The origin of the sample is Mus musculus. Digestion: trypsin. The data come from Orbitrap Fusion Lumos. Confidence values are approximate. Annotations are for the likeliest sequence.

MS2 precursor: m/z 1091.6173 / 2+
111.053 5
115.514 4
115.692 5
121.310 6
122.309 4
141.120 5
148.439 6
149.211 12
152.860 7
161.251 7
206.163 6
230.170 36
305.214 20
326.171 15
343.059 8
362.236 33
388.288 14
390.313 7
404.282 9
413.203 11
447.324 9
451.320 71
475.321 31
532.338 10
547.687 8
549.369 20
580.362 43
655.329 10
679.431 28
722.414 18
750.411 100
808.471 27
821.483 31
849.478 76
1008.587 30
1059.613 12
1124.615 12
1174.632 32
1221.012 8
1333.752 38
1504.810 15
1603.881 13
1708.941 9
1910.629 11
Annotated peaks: y1 = 451.32 | y2 = 580.36 | y3 = 679.43 | y4 = 808.47 | y6 = 1008.59 | y9 = 1333.75 | b1 = 362.24 | b2 = 475.32 | b3 = 532.34 | b4 = 750.41 | b5 = 849.48 | b7 = 1059.61 | b8 = 1174.63 | a2 = 447.32 | a4 = 722.41 | a5 = 821.48 | int. PID = 326.17 | int. PIDS = 413.20 | int. PIDSLE = 655.33 | cleaved tag = 305.21
First choice: [TMTpro]-GIGW[Dioxidation]VPIDSLEVEK[TMTpro] (prob. 90%)
PTMs: a TMTpro tag on the N-terminus, dioxidation on W4 and a TMTpro tag on K14
Theoretical neutral mass: 2181.2178 Da
Error: +1.0 ppm
Matched intensity: 73%
Bond coverage: 11 of 13
Protein match: Nebulin (Neb, A0A571BF58)
Residues: 1685-1698
Measured neutral mass: 2181.220 Da
Stretches of unproven order: P6-I7, S9-L10